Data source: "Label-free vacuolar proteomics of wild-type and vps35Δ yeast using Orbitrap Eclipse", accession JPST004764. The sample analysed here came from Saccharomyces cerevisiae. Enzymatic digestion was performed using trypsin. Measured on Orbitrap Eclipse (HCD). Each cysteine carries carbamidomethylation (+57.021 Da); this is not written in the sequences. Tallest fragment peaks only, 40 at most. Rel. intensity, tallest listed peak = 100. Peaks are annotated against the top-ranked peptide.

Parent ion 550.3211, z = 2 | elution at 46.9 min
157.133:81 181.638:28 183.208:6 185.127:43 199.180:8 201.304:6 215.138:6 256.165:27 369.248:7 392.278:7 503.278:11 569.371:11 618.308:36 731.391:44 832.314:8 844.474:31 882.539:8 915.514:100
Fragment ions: a2 (157.13), b2 (185.13), b3 (256.17), b4 (369.25), y4 (503.28), y5 (618.31), y6 (731.39), y7 (844.47), y8 (915.51)
Peptide call: AIALLDQLDK 99%
Modified residues: none | Elemental formula: C49H86N12O16 | Monoisotopic mass: 1098.6285 Da | Bonds covered: 5 of 9 | From protein: Nucleolar protein 56 (NOP56, Q12460) | Organism: Saccharomyces cerevisiae | Precursor neutral mass: 1098.628 Da | Cleavage: one end was not made by the enzyme | Order not shown by the fragments: A1-I2, Q7-K10